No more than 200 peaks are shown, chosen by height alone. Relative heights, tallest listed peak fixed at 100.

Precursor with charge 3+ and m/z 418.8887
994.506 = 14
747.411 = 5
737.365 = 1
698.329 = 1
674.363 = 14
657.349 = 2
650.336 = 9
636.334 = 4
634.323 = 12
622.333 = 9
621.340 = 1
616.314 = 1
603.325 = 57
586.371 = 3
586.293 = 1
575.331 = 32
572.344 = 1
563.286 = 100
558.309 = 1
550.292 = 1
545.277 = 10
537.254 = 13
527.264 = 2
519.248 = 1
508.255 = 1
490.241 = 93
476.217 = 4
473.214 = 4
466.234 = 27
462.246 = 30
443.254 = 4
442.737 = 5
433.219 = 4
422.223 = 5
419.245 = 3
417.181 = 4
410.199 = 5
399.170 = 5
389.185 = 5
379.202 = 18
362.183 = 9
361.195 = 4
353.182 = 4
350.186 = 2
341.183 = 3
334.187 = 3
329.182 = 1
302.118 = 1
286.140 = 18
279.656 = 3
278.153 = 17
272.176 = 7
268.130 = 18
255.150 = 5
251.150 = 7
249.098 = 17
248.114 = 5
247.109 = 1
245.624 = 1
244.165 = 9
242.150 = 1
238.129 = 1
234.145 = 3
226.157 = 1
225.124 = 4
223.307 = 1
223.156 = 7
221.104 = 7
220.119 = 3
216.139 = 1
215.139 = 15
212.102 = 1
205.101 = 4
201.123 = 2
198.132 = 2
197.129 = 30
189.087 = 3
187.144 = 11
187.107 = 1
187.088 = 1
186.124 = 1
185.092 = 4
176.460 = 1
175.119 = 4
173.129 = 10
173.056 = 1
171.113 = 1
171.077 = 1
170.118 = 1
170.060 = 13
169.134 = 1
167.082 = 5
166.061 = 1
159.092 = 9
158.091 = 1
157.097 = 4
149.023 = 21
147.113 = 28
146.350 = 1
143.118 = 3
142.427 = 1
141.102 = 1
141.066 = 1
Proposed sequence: EIQHLAPSTMK
Estimated probability: 0.99
Formula: C54H91N15O17S
Calculated mass: 1253.6438 Da
Precursor error: +0.4 ppm
Matched intensity: 57%
Backbone bonds with an ion: 8 of 10
Taxon: Caenorhabditis elegans
Observed mass: 1253.644 Da
Stretches of unproven order: E1-Q3
Assigned peaks:
  147.113 y1
  157.097 internal-PS-28
  167.082 internal-PS-18
  171.077 internal-ST-18
  185.092 internal-PS
  189.087 internal-ST
  215.139 a2
  223.156 internal-HL-28
  225.124 b2-18
  242.150 internal-IQ
  245.624 b4-18^2
  251.150 internal-HL
  268.130 internal-PST-18
  278.153 y2
  286.140 internal-PST
  353.182 b3-18
  361.195 y3-18
  379.202 y3
  417.181 internal-PSTM
  442.737 y8^2
  466.234 y4
  490.241 b4-18
  508.255 b4
  545.277 y5-18
  563.286 y5
  603.325 b5-18
  616.314 y6-18
  621.340 b5
  634.323 y6
  674.363 b6-18
  747.411 y7

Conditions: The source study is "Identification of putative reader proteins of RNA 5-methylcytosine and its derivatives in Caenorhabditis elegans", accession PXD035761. The sample originates from Caenorhabditis elegans. Recorded for this sample: material: whole worm lysate, RNA bait pulldown; time: gravid adult; medium: NGM plates with E. coli HB101. The enzyme used for digestion was trypsin. Note that the instrument was Q Exactive. The software merged each recognised isotope cluster into one peak at charge 1.